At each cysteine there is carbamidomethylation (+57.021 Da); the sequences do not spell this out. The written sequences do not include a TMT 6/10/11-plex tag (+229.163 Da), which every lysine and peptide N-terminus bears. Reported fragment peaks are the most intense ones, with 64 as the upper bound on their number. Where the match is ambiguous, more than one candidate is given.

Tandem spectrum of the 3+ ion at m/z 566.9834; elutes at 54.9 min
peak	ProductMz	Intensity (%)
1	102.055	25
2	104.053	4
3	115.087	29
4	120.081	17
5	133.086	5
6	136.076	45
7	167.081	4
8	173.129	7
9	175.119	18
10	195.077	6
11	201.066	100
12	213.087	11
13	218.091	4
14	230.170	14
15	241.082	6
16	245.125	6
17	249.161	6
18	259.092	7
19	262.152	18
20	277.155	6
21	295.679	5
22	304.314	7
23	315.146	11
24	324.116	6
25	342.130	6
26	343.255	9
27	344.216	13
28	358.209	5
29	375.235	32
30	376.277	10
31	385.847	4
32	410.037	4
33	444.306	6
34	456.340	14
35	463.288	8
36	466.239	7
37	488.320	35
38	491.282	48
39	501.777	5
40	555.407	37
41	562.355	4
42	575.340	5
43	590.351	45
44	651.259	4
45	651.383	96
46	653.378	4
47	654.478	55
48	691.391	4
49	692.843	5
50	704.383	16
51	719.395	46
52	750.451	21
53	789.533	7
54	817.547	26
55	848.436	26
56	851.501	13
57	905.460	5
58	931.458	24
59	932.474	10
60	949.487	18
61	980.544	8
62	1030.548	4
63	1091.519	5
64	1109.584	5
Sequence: NFVEETVYLLSR 99%
Modifications: only the fixed ones
Calculated mass: 1697.9191 Da
Cleavages seen: 11 of 11
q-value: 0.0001
Order taken from the database: none
Annotated peaks: y1 (175.119), y2 (262.152), y3 (375.235), y4 (488.320), y5 (651.383), y6 (750.451), y7 (851.501), y8 (980.544), y9 (1109.584), b1 (344.216), b2 (491.282), b3 (590.351), b4 (719.395), b5 (848.436), b6 (949.487), y2-NH3 (245.125), y3-NH3 (358.209), b7-H2O (1030.548), a2 (463.288), a3 (562.355), internal EE-H2O (241.082), internal YL-CO (249.161), internal EE (259.092), internal YL (277.155), immonium E (102.055), immonium F (120.081), immonium Y (136.076), tag ion (230.170)

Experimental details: Sample source (organism): Rattus norvegicus. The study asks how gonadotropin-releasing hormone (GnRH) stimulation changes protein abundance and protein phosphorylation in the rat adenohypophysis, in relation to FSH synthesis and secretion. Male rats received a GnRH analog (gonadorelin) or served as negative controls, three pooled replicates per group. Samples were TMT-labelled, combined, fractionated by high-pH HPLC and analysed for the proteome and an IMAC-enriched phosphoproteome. Sample details: material: adenohypophysis; multiplexed conditions: negative control and GnRH (gonadorelin) treated. Digestion protease: trypsin. Tandem mass spectra were obtained on Q Exactive HF by means of HCD fragmentation.